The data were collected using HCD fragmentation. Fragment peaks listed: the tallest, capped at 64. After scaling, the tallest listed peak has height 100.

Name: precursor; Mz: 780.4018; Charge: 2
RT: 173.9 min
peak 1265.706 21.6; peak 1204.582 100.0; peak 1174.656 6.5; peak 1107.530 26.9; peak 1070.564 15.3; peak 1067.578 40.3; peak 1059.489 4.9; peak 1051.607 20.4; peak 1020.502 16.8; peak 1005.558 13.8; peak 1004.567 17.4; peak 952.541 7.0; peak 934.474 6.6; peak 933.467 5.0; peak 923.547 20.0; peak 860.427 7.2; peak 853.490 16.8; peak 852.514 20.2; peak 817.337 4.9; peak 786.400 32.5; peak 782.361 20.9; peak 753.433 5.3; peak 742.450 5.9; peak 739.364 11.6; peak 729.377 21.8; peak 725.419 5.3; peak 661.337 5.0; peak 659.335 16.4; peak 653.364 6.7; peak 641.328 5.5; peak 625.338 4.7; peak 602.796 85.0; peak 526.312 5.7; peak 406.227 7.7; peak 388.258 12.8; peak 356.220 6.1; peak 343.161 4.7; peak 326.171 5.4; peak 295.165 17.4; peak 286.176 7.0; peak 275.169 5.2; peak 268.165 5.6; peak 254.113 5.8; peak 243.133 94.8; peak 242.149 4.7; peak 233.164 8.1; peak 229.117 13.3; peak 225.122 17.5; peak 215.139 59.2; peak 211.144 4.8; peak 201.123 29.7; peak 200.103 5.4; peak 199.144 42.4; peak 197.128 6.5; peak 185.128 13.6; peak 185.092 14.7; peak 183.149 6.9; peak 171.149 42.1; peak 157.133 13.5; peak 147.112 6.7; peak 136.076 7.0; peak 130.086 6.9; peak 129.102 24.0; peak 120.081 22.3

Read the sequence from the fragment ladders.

A precursor at m/z 780.4018 with charge 2+ means a neutral mass of 1558.789 Da.

y series | from C-terminus | start H2O + H+ (19.018):
y1 147.112: +128.094 = K
y2 275.169: +128.057 = Q
y3 388.258: +113.089 = L/I
y(n) 729.377: +341.119 = a stretch that the mass alone does not identify
y(n) 786.400: +57.023 = G
y(n) 933.467: +147.067 = F
y(n) 1020.502: +87.035 = S
y(n) 1107.530: +87.028 = S
y(n) 1204.582: +97.052 = P
From the end of the y ladder to the whole peptide (MH+): 355.21 = a stretch that the mass alone does not identify

b ladder from the N-terminus, baseline proton = 1.007:
b2 243.133: +242.126 = a gap that could be E + L/I, or K + N
b3 356.220: +113.087 = L/I

Putting the steps together: [gap 242.126]LPSSFG[gap 341.119]LQK. This is not a full sequence. Read L as L or I.

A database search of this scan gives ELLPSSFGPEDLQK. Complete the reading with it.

Gap 242.126 -> EL (242.127)
Gap 341.119 -> PED (341.122)
Its calculated mass is 1558.788 Da, and the precursor gives 1558.789.

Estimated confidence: near certain
Annotation:
  1204.582 y(11)
  243.133 b(2)
  602.796 y(11)++
  215.139 a(2)
  786.400 y(7)
  201.123 internal DL-CO
  1107.530 y(10)
  129.102 y(1)-H2O
  120.081 imm F
  729.377 y(6)
  225.122 b(2)-H2O
  1020.502 y(9)
  659.335 y(12)++
  185.092 internal PS
  229.117 internal DL
  388.258 y(3)
  130.086 y(1)-NH3
  183.149 internal LP-CO
  147.112 y(1)
  356.220 b(3)
  275.169 y(2)
  933.467 y(8)
  211.144 internal LP
  242.149 internal LQ